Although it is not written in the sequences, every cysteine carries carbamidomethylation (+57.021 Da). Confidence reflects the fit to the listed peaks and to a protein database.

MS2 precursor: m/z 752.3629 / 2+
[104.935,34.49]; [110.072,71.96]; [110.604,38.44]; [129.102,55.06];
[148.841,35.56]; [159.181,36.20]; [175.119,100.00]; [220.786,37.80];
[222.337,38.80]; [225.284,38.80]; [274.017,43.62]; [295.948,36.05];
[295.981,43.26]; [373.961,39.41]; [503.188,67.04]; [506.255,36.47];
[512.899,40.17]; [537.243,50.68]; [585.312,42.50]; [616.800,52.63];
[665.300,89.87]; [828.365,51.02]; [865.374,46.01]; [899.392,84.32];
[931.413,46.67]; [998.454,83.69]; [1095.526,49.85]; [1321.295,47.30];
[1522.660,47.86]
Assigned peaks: y5 (506.26), y10 (1095.53), y11^2 +H (616.80), b5 (537.24), b6 +Q (665.30), b7 +Y (828.37), b8 +A (899.39), b9 +V (998.45), a2 (129.10), Imm-H (110.07)
Top hit: GVS[Formyl]HQQYAVSSANK
Match confidence: medium, 75%
Alternatives: [Formyl]-GVSHQQYAVSSANK (very low, 5%); something unlisted (very low, 20%)
These differ only in where the modification sits.
Neutral mass: 1502.711 Da

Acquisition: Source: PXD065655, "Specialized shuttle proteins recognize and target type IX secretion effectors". The biological source of the sample is Flavobacterium johnsoniae. Protease for the digest: trypsin. Spectrometer: Q Exactive Plus. Peaks come from MaxQuant's processed lists, in which most multiply charged fragments are given as 1+.